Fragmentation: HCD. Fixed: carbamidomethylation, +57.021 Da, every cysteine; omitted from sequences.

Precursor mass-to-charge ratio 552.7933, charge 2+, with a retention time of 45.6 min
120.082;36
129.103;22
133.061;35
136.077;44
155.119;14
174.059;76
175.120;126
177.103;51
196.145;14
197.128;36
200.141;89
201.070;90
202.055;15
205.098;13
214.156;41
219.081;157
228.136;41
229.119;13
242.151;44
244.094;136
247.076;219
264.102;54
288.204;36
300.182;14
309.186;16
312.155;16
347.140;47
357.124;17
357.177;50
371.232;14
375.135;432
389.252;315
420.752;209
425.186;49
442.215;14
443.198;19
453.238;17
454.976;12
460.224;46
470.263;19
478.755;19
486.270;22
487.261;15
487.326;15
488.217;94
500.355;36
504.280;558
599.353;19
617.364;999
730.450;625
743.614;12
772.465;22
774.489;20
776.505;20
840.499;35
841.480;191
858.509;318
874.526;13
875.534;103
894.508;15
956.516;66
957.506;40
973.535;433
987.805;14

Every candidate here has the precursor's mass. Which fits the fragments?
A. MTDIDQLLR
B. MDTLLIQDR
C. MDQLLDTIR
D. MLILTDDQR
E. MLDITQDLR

Best fit: C
b and y ions matched: 4 for A, 5 for B, 12 for C, 3 for D and 4 for E.

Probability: 99%
Fragment ions: {"y5": 617.364, "y6": 730.450, "y4": 504.280, "y8": 973.535, "b3": 375.135, "y7": 858.509, "y3": 389.252, "b2": 247.076, "y7-H2O 2+": 420.752, "y7-NH3": 841.480, "a2": 219.081, "int. DQ": 244.094, "y1": 175.120, "b4": 488.217, "y8-NH3": 956.516, "int. DQL": 357.177, "a3": 347.140, "a4": 460.224, "int. QL": 242.151, "int. QL-CO": 214.156, "y2": 288.204, "y7-H2O": 840.499, "y4-H2O": 486.270, "y8-NH3 2+": 478.755, "y5-H2O": 599.353, "int. DQLL": 470.263, "b3-H2O": 357.124, "y5 2+": 309.186, "y5-H2O 2+": 300.182, "int. LD": 229.119}